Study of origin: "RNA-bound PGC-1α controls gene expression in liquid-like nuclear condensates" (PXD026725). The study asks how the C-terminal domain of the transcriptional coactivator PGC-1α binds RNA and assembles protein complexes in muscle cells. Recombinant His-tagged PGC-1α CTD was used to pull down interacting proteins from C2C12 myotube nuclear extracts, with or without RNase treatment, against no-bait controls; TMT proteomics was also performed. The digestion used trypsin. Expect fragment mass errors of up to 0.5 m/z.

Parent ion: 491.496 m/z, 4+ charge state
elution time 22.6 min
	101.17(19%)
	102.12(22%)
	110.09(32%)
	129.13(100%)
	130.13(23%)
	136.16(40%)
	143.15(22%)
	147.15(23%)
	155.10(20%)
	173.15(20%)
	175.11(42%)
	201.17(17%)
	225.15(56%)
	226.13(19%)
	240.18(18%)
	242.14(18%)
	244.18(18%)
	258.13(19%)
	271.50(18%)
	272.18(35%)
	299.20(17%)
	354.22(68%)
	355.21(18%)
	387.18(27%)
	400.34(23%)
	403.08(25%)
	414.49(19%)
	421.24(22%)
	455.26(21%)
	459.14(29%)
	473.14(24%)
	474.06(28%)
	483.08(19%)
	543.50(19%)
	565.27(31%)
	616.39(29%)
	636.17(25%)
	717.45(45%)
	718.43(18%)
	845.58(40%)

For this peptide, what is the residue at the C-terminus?
Arginine, symbol R.

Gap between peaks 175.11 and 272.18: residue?
The peaks are 97.07 apart, matching proline (P) with residue mass 97.05.

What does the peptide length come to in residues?
The peptide is 19 residues long.

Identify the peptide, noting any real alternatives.
SHEPNAPGSAGIQTSEKPR
Chance of being right: 99%

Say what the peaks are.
[(110.09, "Imm-H"), (175.11, "y1"), (225.15, "b2"), (272.18, "y2"), (354.22, "b3"), (355.21, "b3 isotope"), (400.34, "y3"), (565.27, "b5"), (616.39, "y5"), (636.17, "b6"), (717.45, "y6"), (718.43, "y6 isotope"), (845.58, "y7")]